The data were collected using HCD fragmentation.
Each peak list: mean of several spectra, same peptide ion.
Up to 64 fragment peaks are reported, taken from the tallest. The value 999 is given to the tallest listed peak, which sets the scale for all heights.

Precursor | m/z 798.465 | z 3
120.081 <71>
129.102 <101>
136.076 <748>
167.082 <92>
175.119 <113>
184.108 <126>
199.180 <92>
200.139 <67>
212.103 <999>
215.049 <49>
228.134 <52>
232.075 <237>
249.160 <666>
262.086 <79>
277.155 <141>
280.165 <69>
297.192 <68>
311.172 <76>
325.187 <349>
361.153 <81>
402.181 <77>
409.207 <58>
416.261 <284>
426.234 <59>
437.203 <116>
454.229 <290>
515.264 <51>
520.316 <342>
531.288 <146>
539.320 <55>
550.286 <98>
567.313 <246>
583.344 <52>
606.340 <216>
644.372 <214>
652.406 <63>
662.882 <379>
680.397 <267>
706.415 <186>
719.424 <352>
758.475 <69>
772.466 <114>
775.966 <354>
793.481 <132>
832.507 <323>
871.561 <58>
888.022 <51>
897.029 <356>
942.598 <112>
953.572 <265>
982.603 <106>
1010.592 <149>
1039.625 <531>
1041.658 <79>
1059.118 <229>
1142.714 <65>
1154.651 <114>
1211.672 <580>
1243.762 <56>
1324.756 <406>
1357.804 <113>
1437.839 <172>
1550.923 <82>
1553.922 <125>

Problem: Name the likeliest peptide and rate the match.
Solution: LYPNIELLILGDGPLKIDLQR - 0.99

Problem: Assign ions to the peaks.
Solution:
136.076,imm. Y
175.119,y1
184.108,internal-PN-CO
200.139,internal-NI-CO
212.103,internal-PN
228.134,internal-NI
249.160,a2
277.155,b2
325.187,internal-PNI
416.261,y3
454.229,internal-PNIE
520.316,y9 2+
531.288,y4
567.313,internal-PNIEL
606.340,y11 2+
644.372,y5
662.882,y12 2+
680.397,internal-PNIELL
706.415,y19 3+
719.424,y13 2+
772.466,y6
775.966,y14 2+
832.507,y15 2+
888.022,y16-H2O 2+
897.029,y16 2+
953.572,y17 2+
982.603,y8
1010.592,y18 2+
1039.625,y9
1059.118,y19 2+
1154.651,y10
1211.672,y11
1324.756,y12
1437.839,y13
1550.923,y14